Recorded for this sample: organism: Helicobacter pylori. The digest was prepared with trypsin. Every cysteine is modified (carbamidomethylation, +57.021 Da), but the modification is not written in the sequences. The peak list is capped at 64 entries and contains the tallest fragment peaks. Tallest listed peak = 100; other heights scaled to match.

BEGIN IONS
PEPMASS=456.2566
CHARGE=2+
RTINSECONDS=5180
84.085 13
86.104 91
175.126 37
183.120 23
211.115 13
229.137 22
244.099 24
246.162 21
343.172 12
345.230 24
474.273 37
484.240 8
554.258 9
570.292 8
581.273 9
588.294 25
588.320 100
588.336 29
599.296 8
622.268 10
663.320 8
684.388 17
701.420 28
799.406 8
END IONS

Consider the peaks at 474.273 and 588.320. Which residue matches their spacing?
Subtraction gives 114.047, which matches the residue mass of asparagine (N) (114.043).

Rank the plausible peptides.
* [Gln->pyro-Glu]-QVINEVAR (99%)

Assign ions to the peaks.
175.126 y1
183.120 a2
211.115 b2
229.137 y2-NH3
244.099 int NE
246.162 y2
343.172 int NEV
345.230 y3
474.273 y4
570.292 y5-H2O
588.320 y5
684.388 y6-NH3
701.420 y6

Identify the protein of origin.
CAG pathogenicity island protein 12 (cagT, P97245, Helicobacter pylori), residues 180 to 187.

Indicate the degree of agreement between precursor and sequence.
Taking 456.2509 as the calculated m/z, the error equals +12.5 ppm.